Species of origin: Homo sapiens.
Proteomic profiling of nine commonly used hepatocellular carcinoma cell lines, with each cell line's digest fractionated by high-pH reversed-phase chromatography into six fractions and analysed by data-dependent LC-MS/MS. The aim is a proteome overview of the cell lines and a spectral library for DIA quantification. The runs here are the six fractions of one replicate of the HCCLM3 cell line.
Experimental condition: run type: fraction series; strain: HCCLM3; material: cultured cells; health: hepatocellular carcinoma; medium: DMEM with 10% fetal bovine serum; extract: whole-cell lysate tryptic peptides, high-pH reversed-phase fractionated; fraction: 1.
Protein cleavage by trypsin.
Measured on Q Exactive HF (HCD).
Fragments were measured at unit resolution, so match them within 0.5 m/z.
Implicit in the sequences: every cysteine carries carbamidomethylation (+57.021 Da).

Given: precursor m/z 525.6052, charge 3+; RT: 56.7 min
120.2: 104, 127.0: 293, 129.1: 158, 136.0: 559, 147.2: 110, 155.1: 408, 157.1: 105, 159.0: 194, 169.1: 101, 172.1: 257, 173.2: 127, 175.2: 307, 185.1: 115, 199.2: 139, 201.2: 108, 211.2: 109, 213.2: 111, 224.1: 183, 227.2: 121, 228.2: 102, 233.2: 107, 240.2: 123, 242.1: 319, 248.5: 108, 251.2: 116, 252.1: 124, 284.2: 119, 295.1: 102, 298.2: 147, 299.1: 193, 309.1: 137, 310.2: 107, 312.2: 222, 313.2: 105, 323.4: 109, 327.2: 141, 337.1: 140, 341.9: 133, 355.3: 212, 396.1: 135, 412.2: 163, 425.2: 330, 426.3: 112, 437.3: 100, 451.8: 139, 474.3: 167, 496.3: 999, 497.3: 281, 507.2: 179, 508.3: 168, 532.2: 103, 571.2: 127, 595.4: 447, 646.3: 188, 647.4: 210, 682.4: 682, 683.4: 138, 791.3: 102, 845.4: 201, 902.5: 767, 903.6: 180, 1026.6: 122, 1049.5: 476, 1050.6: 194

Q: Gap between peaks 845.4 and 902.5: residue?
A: Taking the difference yields 57.1, in agreement with glycine (G), residue mass 57.0.

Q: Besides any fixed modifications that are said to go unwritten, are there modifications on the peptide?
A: No modification to report.

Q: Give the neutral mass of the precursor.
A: First m/z − 1.00728, then × 3: 1573.794 Da.

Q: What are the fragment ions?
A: y1 at 175.2 | y2 at 312.2 | y3 at 425.2 | y3^2 at 213.2 | y4 at 496.3 | y5 at 595.4 | y6 at 682.4 | y6^2 at 341.9 | y7 at 845.4 | y8 at 902.5 | y8^2 at 451.8 | y9 at 1049.5 | b2 at 172.1 | b7^2 at 337.1 | b2-17 at 155.1 | b3-17 at 252.1 | b4-17 at 309.1 | b5-17 at 396.1 | y5^2 or a4 at 298.2 | imm F at 120.2 | imm Y at 136.0 | y3 isotope at 426.3 | y4 isotope at 497.3 | y6 isotope at 683.4 | y8 isotope at 903.6 | y9 isotope at 1050.6

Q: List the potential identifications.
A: GNPGSLFGYSVALHR [secure, 99%]

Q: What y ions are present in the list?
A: y1, y2, y3, y4, y5, y6, y7, y8 and y9.

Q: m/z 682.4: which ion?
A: The identity of the m/z 682.4 peak is y6: the last 6 residues (SVALHR), charge 1+.